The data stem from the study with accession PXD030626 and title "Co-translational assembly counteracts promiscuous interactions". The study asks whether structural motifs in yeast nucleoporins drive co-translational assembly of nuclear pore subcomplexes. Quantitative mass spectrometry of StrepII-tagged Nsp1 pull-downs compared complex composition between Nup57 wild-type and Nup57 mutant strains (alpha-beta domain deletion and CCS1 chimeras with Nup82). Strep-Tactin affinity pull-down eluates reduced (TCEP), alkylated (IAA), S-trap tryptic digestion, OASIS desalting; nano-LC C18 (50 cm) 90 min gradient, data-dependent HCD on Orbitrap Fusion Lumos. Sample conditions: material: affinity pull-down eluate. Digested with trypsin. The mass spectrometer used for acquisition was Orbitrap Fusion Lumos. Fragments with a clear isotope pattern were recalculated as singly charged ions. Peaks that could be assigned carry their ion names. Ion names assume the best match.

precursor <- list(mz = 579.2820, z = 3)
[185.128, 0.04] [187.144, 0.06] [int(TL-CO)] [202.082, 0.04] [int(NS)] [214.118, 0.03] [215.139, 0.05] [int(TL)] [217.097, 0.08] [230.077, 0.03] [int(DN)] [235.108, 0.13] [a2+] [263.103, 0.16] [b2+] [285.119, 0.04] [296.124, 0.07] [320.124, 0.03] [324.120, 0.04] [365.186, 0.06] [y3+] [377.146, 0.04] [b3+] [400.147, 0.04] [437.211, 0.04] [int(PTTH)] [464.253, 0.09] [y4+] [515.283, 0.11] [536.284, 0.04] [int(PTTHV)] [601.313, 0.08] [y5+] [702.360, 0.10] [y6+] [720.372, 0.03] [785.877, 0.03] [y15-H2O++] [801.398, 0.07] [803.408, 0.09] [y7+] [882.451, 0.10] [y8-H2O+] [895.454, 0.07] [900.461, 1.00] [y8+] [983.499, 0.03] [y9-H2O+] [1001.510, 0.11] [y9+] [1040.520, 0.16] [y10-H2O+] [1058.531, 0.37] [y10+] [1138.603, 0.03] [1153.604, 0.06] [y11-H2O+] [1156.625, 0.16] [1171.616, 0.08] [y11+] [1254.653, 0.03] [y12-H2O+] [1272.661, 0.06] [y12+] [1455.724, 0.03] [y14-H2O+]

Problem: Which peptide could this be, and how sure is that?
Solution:
#1 FDNSTLGTPTTHVSMK | 99%

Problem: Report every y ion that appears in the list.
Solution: y3, y4, y5, y6, y7, y8, y9, y10, y11 and y12.